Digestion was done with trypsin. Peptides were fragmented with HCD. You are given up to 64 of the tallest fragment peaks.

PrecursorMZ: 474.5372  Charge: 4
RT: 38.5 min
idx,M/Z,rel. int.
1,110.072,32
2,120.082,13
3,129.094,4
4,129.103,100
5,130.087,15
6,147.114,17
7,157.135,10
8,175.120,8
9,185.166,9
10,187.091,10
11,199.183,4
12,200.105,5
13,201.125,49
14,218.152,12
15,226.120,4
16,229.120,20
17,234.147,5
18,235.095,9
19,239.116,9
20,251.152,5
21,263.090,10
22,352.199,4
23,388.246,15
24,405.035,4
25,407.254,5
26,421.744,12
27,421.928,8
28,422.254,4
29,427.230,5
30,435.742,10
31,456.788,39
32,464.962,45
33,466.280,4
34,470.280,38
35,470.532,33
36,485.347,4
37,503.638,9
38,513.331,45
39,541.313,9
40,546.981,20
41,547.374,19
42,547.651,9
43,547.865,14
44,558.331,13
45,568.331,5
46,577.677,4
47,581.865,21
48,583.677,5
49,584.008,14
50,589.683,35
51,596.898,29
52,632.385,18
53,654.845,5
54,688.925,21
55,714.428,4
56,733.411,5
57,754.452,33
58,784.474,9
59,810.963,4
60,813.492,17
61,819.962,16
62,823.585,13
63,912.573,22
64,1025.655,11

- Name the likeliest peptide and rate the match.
  * KKMMLTHLVVRPGLGSK, probability 0.99

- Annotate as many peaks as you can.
  147.114 (y1 +K); 234.147 (y2 +S); 558.331 (y6); 714.428 (y7 +R); 813.492 (y8 +V); 407.254 (y8^2); 912.573 (y9 +V); 456.788 (y9^2); 1025.655 (y10 +L); 513.331 (y10^2); 581.865 (y11^2 +H); 388.246 (y11^3); 632.385 (y12^2 +T); 421.928 (y12^3); 688.925 (y13^2 +L); 754.452 (y14^2 +M); 819.962 (y15^2 +M); 546.981 (y15^3); 589.683 (y16^3 +K); 129.103 (b2^2 +KK); 733.411 (b6); 435.742 (b7^2 +H); 583.677 (b16^3); 130.087 (y1-NH3); 541.313 (y6-NH3); 810.963 (y15-H2O^2); 427.230 (b7-NH3^2); 470.280 (precursor-NH3^4); 235.095 (internal MM-CO); 239.116 (internal TH); 251.152 (internal HL); 263.090 (internal MM); 352.199 (internal LTH); 110.072 (immonium H); 470.532 (precursor-NH3^4+i)